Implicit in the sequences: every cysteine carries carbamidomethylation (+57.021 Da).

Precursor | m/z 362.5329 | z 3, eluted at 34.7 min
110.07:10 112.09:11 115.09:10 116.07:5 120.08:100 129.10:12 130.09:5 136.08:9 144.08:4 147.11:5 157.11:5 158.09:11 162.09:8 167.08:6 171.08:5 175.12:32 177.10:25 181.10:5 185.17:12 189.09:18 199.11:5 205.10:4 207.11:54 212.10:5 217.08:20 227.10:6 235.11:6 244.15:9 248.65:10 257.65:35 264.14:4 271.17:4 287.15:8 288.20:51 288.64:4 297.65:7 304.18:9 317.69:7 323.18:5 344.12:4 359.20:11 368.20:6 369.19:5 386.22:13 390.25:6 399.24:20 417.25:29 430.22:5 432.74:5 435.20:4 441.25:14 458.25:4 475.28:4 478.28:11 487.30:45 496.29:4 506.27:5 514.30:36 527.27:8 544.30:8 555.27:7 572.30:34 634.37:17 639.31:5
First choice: GFRPNPELR [0.99]
Modifications: none
Elemental formula: C48H76N16O13
Precursor mass error: -0.8 ppm
Bond coverage: 7 of 8
Observed mass: 1084.577 Da
Residues the ladder does not order: G1-F2
Assigned peaks: 175.12 is y1 +R, 288.20 is y2 +L, 417.25 is y3 +E, 514.30 is y4 +P, 257.65 is y4^2+, 441.25 is y7^2+ +RPN, 205.10 is b2 +GF, 181.10 is b3^2+ +R, 458.25 is b4 +P, 572.30 is b5 +N, 157.11 is y1-18, 158.09 is y1-17, 271.17 is y2-17, 399.24 is y3-18, 496.29 is y4-18, 248.65 is y4-18^2+, 432.74 is y7-17^2+, 506.27 is y8-17^2+, 555.27 is b5-17, 177.10 is a2, 544.30 is a5, 199.11 is internal PE-28, 212.10 is internal PN, 227.10 is internal PE, 304.18 is internal FR, 368.20 is internal RPN, 112.09 is imm(R-17), 120.08 is imm(F)

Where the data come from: The origin of the sample is Homo sapiens. Sample details: material: bladder tissue; method: LC-MS/MS, Q Exactive HF. Proteins were digested with trypsin. Fragmentation | HCD.